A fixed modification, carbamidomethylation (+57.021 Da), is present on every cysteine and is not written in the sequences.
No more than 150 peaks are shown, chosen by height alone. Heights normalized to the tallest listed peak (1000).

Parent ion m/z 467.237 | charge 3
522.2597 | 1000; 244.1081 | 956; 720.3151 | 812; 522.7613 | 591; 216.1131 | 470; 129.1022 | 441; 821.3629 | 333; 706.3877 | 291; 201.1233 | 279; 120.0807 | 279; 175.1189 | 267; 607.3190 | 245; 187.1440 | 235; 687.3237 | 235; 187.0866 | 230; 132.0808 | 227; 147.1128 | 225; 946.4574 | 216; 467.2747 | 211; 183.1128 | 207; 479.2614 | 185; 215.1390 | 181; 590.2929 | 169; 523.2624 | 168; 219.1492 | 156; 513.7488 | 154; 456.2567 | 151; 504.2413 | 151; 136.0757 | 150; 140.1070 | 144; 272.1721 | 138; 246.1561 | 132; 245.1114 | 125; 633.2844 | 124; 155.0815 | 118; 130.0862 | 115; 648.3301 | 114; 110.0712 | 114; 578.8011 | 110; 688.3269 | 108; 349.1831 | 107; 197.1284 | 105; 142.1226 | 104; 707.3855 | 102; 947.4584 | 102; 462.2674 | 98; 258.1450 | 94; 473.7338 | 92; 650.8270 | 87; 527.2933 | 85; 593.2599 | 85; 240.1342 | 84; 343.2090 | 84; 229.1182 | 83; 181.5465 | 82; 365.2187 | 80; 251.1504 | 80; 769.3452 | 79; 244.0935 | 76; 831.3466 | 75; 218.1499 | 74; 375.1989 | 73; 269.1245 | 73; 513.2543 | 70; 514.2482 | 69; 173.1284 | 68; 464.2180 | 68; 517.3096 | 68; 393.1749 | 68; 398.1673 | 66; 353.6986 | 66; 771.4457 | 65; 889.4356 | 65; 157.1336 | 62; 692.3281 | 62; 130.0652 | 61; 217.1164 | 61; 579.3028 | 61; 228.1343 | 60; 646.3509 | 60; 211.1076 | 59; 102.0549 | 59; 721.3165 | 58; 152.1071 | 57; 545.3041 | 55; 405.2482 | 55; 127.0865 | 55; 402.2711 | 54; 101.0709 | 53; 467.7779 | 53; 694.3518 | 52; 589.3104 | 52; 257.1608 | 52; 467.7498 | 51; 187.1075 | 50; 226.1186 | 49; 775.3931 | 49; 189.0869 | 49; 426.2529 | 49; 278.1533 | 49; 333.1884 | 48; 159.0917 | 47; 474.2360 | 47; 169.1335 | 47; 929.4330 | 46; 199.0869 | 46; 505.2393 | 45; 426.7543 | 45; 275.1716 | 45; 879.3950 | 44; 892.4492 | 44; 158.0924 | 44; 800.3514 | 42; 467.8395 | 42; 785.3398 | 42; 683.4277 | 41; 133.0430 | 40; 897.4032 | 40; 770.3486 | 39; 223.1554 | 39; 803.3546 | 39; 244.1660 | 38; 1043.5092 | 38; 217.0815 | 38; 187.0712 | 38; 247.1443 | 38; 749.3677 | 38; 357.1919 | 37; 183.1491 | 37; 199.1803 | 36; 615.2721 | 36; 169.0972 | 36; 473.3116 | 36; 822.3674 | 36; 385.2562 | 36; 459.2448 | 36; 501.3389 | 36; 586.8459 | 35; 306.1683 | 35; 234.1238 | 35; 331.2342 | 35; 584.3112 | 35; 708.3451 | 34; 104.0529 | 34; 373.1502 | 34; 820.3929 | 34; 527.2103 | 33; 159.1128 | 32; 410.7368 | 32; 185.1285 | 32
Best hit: GWIPGNEENKQK
Confidence in the match: confident, 99%
PTMs: none
Elemental formula: C61H94N18O20
Theoretical neutral mass: 1398.6892 Da
Share of listed intensity explained: 36%
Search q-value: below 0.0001
Source protein: Myoferlin (MYOF, Q9NZM1)
Protein's organism: Homo sapiens
Matched peaks: [(147.1128, "y1"), (275.1716, "y2"), (517.3096, "y4"), (646.3509, "y5"), (775.3931, "y6"), (889.4356, "y7"), (946.4574, "y8"), (473.7338, "y8²⁺"), (1043.5092, "y9"), (522.2597, "y9²⁺"), (578.8011, "y10²⁺"), (244.1081, "b2"), (357.1919, "b3"), (129.1022, "y1-H2O"), (130.0862, "y1-NH3"), (257.1608, "y2-H2O"), (258.1450, "y2-NH3"), (385.2562, "y3-H2O"), (929.4330, "y8-NH3"), (513.2543, "y9-H2O²⁺"), (513.7488, "y9-NH3²⁺"), (216.1131, "a2"), (269.1245, "int PGN"), (398.1673, "int PGNE"), (527.2103, "int PGNEE"), (101.0709, "imm Q"), (102.0549, "imm E"), (159.0917, "imm W"), (217.1164, "a2 M+1"), (245.1114, "b2 M+1"), (474.2360, "y8²⁺ M+1"), (514.2482, "y9-NH3²⁺ M+1"), (522.7613, "y9²⁺ M+1"), (523.2624, "y9²⁺ M+2"), (579.3028, "y10²⁺ M+1"), (947.4584, "y8 M+1")]

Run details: Organisms in this study: Escherichia coli and Homo sapiens. Sample details: strain: A549; material: cells; treatment: 4% formaldehyde fixation; dose: 1 mM labeling reagent; time: 30 min labeling; medium: Ham's F-12K with 10% FBS. Proteolysis was carried out with trypsin. Fragmentation: HCD; instrument: Orbitrap Eclipse.